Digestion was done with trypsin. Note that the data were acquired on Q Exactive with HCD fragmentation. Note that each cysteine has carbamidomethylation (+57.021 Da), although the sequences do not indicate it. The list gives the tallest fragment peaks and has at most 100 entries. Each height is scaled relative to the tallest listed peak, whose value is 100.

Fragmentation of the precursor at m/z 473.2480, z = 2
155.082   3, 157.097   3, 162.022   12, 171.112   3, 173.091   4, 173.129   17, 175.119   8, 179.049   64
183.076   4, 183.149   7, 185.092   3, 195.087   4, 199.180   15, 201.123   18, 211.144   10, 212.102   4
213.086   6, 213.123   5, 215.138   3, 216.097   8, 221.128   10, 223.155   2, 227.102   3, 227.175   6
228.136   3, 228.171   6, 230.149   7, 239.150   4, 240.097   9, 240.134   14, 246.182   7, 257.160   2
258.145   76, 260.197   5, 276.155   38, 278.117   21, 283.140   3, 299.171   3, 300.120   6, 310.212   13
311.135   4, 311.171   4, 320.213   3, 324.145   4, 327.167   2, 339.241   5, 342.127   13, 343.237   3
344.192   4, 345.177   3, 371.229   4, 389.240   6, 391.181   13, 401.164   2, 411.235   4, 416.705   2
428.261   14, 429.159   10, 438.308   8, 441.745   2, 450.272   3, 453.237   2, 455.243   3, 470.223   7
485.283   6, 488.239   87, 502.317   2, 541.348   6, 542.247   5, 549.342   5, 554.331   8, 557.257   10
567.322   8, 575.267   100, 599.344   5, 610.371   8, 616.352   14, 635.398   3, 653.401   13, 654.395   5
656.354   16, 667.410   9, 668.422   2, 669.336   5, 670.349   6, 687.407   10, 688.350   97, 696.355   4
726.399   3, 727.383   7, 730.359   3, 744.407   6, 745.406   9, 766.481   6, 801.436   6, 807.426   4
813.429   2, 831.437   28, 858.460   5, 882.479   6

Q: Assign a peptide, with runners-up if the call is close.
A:
1) SGIISPDEK, confident, 99%

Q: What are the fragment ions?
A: 157.10 int. SP-CO, 171.11 int. GI, 173.13 int. IS-CO, 185.09 int. SP, 199.18 int. II-CO, 201.12 int. IS, 213.09 int. PD, 227.18 int. II, 230.15 a3+, 240.13 b3-H2O+, 258.15 b3+, 276.16 y2+, 300.12 int. SPD, 342.13 int. PDE, 343.24 a4+, 371.23 b4+, 391.18 y3+, 429.16 int. SPDE, 470.22 y4-H2O+, 488.24 y4+, 557.26 y5-H2O+, 575.27 y5+, 670.35 b7+, 688.35 y6+, 801.44 y7+, 858.46 y8+